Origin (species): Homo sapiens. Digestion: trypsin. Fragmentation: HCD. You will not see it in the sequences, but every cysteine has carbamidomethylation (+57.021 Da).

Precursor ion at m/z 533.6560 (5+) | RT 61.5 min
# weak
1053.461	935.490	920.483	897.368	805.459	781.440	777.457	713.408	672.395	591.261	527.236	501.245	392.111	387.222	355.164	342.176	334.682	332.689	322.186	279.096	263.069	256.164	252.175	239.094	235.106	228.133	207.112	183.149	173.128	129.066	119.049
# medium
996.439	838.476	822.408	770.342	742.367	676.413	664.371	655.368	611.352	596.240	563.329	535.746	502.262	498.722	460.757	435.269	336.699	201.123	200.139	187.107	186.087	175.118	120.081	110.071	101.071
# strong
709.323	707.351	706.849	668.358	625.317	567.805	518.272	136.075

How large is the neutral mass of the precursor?
2663.244 Da [(m/z − 1.00728) × 5].

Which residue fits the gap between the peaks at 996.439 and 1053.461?
The gap comes to 57.022. The residue that fits is glycine (G), residue mass 57.021.

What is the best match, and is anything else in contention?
{"VTYHPDGPEGQAYDVDFTPPFRR": "99%"}

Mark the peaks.
| m/z | ion |
|---|---|
| 175.118 | y1 |
| 672.395 | y5 |
| 336.699 | y5^2 |
| 387.222 | y6^2 |
| 460.757 | y7^2 |
| 518.272 | y8^2 |
| 567.805 | y9^2 |
| 625.317 | y10^2 |
| 706.849 | y11^2 |
| 742.367 | y12^2 |
| 201.123 | b2 |
| 501.245 | b4 |
| 770.342 | b7 |
| 996.439 | b9 |
| 498.722 | b9^2 |
| 1053.461 | b10 |
| 527.236 | b10^2 |
| 591.261 | b11^2 |
| 655.368 | y5-17 |
| 173.128 | a2 |
| 186.087 | int GQ |
| 207.112 | int AY-28 |
| 235.106 | int AY |
| 279.096 | int YD |
| 101.071 | Imm-Q |
| 110.071 | Imm-H |
| 120.081 | Imm-F |
| 136.075 | Imm-Y |
| 707.351 | y11^2 M+1 |

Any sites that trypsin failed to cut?
Cleavage was missed after R22, for a total of 1.